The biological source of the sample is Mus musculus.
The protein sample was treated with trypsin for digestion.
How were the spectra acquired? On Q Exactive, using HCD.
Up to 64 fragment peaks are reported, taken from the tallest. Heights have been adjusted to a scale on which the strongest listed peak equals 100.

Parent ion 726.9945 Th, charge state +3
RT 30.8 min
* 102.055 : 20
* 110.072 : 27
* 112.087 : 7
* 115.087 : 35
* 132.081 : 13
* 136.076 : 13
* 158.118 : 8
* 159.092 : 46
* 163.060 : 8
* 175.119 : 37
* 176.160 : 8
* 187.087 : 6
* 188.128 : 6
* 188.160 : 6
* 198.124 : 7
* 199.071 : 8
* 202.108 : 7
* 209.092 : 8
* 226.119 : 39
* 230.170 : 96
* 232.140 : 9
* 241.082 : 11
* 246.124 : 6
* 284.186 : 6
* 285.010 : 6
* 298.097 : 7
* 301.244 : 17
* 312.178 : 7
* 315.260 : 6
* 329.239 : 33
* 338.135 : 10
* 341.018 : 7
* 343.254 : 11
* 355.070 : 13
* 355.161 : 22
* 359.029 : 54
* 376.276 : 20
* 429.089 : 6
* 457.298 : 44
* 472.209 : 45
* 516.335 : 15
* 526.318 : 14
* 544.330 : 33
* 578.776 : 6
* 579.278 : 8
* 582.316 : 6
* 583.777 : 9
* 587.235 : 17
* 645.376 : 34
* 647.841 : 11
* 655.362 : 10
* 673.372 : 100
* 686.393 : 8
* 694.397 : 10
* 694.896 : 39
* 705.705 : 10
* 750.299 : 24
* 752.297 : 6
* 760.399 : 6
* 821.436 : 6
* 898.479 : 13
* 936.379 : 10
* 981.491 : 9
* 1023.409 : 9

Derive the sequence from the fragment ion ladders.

The 3+ precursor at m/z 726.9945 corresponds to a neutral mass of 2177.962 Da.

y ions, from the C-terminus, starting at water plus a proton (19.018):
y1 175.119: +156.101 = R
y2 312.178: +137.059 = H
y3 472.209: +160.031 = C(+57.02)
y4 587.235: +115.026 = D
y5 750.299: +163.064 = Y
y6 936.379: +186.080 = W
y7 1023.409: +87.030 = S
Remaining mass between the last y ion and MH+: 1155.56 = unidentified residues

b series read N-terminus first; origin at a proton (1.007):
b1 329.239: +328.232 = V with the terminal +229.16
b2 457.298: +128.059 = Q
b3 544.330: +87.032 = S
b4 673.372: +129.042 = E
b6 898.479: +225.107 = a gap, perhaps P + Q

Joining the ladders at b 898.479 and y 1023.409: 258.09 = tentatively E + E

These singly charged ions give only part of the sequence: (tmt)-VQSE[225.107 Da][258.09 Da]SWYDC(cam)HR.

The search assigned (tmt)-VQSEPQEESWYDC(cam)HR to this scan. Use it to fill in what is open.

Gap 225.107 -> PQ (225.111)
Gap 258.09 -> EE (258.085)
Whole peptide: calculated 2177.964 Da, measured 2177.962.

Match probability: 99%
Assignments: 102.06 (immonium E), 110.07 (immonium H), 112.09 (immonium R-NH3), 136.08 (immonium Y), 159.09 (immonium W), 175.12 (y1), 198.12 (internal-PQ-CO), 226.12 (internal-PQ), 230.17 (tag ion), 298.10 (internal-C(cam)H), 301.24 (a1), 312.18 (y2), 329.24 (b1), 355.16 (internal-EPQ), 457.30 (b2), 472.21 (y3), 516.34 (a3), 526.32 (b3-H2O), 544.33 (b3), 587.24 (y4), 645.38 (a4), 655.36 (b4-H2O), 673.37 (b4), 750.30 (y5), 898.48 (b6), 936.38 (y6), 1023.41 (y7)